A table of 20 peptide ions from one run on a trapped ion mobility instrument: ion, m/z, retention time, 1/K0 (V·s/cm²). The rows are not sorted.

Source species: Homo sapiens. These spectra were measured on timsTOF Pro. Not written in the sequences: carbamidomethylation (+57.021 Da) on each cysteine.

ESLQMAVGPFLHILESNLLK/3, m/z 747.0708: 107.9 min, 1/K0 0.921
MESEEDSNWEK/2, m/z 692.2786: 27.9 min, 1/K0 0.953
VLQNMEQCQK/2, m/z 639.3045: 23.3 min, 1/K0 0.931
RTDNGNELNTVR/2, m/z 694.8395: 18.9 min, 1/K0 0.955
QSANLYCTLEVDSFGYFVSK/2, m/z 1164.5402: 93.3 min, 1/K0 1.281
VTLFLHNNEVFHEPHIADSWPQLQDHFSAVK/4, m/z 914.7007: 76.2 min, 1/K0 1.109
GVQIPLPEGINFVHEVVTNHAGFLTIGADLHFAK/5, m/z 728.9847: 103.7 min, 1/K0 1.007
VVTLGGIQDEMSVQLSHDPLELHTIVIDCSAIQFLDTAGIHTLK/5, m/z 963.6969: 104.9 min, 1/K0 1.172
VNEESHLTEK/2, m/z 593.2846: 14.7 min, 1/K0 0.920
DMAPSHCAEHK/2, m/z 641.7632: 2.5 min, 1/K0 0.910
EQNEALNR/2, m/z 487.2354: 9.5 min, 1/K0 0.830
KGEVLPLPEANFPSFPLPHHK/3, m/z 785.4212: 71.5 min, 1/K0 1.039
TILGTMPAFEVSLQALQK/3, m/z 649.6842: 95.2 min, 1/K0 0.916
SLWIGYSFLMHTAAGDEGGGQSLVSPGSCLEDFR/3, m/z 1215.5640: 100.2 min, 1/K0 1.134
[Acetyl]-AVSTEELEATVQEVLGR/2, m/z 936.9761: 109.5 min, 1/K0 1.202
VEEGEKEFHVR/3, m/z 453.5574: 22.3 min, 1/K0 0.779
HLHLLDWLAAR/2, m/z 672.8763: 71.2 min, 1/K0 0.993
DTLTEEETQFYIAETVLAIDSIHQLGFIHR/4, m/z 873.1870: 110.4 min, 1/K0 1.064
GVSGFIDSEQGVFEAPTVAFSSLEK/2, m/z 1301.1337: 97.1 min, 1/K0 1.342
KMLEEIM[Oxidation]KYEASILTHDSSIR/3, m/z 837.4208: 69.3 min, 1/K0 1.069